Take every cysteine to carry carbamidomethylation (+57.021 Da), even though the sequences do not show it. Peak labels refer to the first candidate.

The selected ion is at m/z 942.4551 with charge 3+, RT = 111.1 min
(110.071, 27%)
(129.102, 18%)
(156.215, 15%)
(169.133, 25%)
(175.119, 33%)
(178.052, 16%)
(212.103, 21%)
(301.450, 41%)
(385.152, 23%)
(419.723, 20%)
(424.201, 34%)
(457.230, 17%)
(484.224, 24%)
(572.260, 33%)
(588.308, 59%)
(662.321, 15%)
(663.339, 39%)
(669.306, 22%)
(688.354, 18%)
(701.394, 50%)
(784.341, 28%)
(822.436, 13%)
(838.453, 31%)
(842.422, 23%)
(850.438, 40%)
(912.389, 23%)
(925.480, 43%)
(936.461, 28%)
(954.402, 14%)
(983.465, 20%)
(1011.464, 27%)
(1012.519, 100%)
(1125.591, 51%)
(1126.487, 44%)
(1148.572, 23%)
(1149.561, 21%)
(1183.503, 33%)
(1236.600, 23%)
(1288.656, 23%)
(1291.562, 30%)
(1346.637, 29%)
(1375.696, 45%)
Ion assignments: {"y1 +R": 175.119, "y5": 588.308, "y6 +I": 701.394, "y7 +H": 838.453, "y7(2+)": 419.723, "y8 +S": 925.480, "y9 +S": 1012.519, "y10 +L": 1125.591, "y11 +Y": 1288.656, "y12 +S": 1375.696, "y12(2+)": 688.354, "y16(2+)": 850.438, "b3 +NWR": 457.230, "b4 +D": 572.260, "b5 +P": 669.306, "b6 +D": 784.341, "b7 +Q": 912.389, "b8 +V": 1011.464, "b9 +D": 1126.487, "b10 +G": 1183.503, "a8": 983.465, "precursor-H2O(3+)": 936.461, "internal GPG": 212.103, "imm H": 110.071}
Call: NWRDPDQVDGPGLSYLSSHIANVER, 0.99
Modifications: none
Molecular formula: C122H185N37O41
Calculated monoisotopic mass: 2824.3529 Da
Share of listed intensity explained: 66%
Backbone bonds with an ion: 17 of 24
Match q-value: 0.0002
Precursor neutral mass: 2824.343 Da
Stretches of unproven order: N1-R3, P11-L13, A21-E24

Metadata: This one is from Sus scrofa domesticus. The peptides come from proteins digested with trypsin. Instrument = Q Exactive HF; fragmentation = HCD.